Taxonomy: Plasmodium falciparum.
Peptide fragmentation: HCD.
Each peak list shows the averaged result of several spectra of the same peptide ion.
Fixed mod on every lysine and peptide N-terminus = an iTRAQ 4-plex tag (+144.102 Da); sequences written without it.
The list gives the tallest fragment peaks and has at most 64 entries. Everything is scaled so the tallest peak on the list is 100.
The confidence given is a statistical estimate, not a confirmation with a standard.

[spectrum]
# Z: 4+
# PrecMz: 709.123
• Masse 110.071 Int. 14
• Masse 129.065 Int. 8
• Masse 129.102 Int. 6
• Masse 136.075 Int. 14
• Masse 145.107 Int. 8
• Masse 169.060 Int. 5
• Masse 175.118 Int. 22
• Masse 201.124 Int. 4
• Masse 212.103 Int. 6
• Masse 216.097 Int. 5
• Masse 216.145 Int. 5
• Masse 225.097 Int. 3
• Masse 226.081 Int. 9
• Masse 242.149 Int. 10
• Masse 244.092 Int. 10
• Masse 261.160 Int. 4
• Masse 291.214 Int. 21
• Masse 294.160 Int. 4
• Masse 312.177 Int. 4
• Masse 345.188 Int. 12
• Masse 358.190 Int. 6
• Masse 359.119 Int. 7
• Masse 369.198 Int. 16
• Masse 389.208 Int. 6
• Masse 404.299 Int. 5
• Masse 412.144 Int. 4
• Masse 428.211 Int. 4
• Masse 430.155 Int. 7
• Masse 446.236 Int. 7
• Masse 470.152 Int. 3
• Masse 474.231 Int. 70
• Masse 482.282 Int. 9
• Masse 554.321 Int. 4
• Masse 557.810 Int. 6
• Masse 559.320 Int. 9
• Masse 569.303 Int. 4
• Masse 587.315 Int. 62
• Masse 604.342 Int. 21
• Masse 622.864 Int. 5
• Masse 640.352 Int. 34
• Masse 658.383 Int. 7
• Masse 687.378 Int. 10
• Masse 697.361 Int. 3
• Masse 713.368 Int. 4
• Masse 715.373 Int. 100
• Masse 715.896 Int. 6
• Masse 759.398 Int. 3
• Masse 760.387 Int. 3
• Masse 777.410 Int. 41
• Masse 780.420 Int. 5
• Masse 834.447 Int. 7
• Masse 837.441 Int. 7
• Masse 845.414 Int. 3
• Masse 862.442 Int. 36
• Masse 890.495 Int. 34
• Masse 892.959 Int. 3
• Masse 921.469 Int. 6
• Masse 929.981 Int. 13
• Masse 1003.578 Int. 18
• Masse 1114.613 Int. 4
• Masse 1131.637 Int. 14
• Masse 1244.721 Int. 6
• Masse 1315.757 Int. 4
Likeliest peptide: AEELQFIGQNEDALQILHSAIGHR
P(correct): 0.99
Chemical formula: C121[13C]3H197N36[15N]O39
Explained intensity: 86%
Bonds covered: 21 of 23
Annotation: y1 175.118, y2 312.177, y3 369.198, y4 482.282, y6 640.352, y7 777.410, y7++ 389.208, y8 890.495, y9 1003.578, y10 1131.637, y11 1244.721, y11++ 622.864, y12 1315.757, y12++ 658.383, y13++ 715.896, y14++ 780.420, y15++ 837.441, y17++ 929.981, b1 216.145, b2 345.188, b3 474.231, b4 587.315, b5 715.373, b6 862.442, y7-H2O 759.398, y7-NH3 760.387, y10-NH3 1114.613, y10-NH3++ 557.810, y16-NH3++ 892.959, y17-NH3++ 921.469, b4-H2O 569.303, b5-H2O 697.361, b6-NH3 845.414, a3 446.236, a4 559.320, a5 687.378, a6 834.447, int(NE-CO) 216.097, int(HS) 225.097, int(NE-H2O) 226.081, int(LQ) 242.149, int(NE) 244.092, int(FI) 261.160, int(NED) 359.119, int(DALQ) 428.211, int(NEDA) 430.155, imm(H) 110.071, whole tag 145.107